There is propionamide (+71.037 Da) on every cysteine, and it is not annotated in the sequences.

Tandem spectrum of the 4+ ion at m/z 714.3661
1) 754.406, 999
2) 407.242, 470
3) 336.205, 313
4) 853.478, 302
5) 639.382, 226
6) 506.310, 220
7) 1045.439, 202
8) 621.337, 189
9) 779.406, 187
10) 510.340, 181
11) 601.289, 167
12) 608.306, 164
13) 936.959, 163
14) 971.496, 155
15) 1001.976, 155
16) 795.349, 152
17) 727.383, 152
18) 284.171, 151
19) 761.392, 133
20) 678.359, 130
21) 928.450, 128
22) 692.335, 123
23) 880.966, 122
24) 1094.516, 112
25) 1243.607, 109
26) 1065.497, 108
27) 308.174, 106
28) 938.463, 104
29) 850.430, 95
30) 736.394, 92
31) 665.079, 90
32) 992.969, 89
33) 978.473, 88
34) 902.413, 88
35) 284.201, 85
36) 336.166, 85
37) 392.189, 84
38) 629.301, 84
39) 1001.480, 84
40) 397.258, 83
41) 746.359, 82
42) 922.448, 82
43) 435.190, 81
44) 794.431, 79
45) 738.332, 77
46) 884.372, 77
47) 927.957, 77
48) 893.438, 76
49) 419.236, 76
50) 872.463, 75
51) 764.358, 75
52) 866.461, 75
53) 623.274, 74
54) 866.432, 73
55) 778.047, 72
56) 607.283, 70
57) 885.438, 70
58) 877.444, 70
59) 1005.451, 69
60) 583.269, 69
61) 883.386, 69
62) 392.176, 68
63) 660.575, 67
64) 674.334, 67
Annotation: 754.406 y6, 407.242 b4, 336.205 b3, 853.478 y7, 639.382 y5, 506.310 b5, 621.337 b6, 779.406 b8, 510.340 y4, 936.959 b19^2+, 1001.976 b20^2+ isotope, 727.383 y13^2+, 284.171 y2, 761.392 b8-18, 678.359 b7, 928.450 b19-17^2+, 692.335 b14-18^2+, 880.966 y16^2+, 1094.516 b11, 1243.607 y11, 308.174 int(VHA), 938.463 y17^2+, 850.430 b9, 736.394 y6-18, 992.969 b20-17^2+, 1001.480 b20^2+, 397.258 y3, 927.957 b19-18^2+, 893.438 b18^2+, 872.463 y16-17^2+
Top hit: VVHAVDGTAEN[Deamidated]GIHPLSSSEVDELIHK
Chance of being right: 98%
Modified residues: deamidation on N11
Molecular formula: C123H196N34O44
Theoretical neutral mass: 2853.4145 Da
Precursor mass error: +7.3 ppm
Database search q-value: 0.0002

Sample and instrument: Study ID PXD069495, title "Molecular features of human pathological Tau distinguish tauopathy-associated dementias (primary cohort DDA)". Sample from Homo sapiens. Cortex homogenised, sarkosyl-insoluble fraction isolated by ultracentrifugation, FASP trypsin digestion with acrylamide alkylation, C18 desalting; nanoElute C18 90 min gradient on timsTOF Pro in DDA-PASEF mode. Sample conditions: material: cerebral cortex; clinical group: Alzheimer disease; extract: sarkosyl-insoluble fraction. Proteins were proteolysed with trypsin. The spectra were recorded on timsTOF Pro.